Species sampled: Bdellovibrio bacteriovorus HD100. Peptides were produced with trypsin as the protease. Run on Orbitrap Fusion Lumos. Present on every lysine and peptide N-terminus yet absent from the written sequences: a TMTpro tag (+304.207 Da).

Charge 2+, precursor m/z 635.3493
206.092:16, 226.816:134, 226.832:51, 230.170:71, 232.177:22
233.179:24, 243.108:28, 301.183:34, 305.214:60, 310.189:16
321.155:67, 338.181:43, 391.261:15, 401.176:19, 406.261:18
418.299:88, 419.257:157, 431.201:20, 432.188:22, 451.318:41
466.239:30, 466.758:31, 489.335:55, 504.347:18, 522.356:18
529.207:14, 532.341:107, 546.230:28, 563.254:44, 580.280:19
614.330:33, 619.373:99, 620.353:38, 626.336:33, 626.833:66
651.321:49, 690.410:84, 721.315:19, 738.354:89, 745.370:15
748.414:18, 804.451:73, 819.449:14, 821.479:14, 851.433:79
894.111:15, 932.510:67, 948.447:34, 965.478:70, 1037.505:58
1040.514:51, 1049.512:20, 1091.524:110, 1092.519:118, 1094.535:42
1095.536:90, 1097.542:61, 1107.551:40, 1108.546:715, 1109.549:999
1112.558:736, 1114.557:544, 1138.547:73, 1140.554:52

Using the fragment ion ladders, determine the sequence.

A precursor at m/z 635.3493 with charge 2+ means a neutral mass of 1268.684 Da.

y series (read from the C-terminus; start 19.018, water plus a proton):
y2 338.181: +319.163 = maybe R + Y; order not shown
y3 466.239: +128.058 = Q
y4 580.280: +114.041 = N
y5 651.321: +71.041 = A
y6 738.354: +87.033 = S
y7 851.433: +113.079 = L/I
Mass difference, last y ion to MH+: 418.26 = N with the terminal +304.21

b ladder from the N-terminus, baseline proton = 1.007:
b1 419.257: +418.250 = N with the terminal +304.21
b2 532.341: +113.084 = L/I
b3 619.373: +87.032 = S
b4 690.410: +71.037 = A
b5 804.451: +114.041 = N
b6 932.510: +128.059 = Q
(MH+ - H2O) less the final b ion: 319.17 = maybe R + Y; order not shown

The steps fix NLSANQ[319.163], where a mass stands for residues that they leave open. Leu and Ile weigh the same, so both are written L.

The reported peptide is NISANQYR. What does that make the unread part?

319.163 = YR (calculated 319.164)
Peptide mass: 1268.680 Da (calculated).

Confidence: 0.99
What each peak is: 419.257 (b1), 532.341 (b2), 619.373 (b3), 738.354 (y6), 690.410 (b4), 851.433 (y7), 804.451 (b5), 321.155 (y2-NH3), 932.510 (b6), 626.833 (p-NH3^2+), 305.214 (whole tag), 651.321 (y5), 563.254 (y4-NH3), 338.181 (y2), 626.336 (p-H2O^2+), 466.239 (y3), 580.280 (y4), 721.315 (y6-NH3), 504.347 (a2), 391.261 (a1)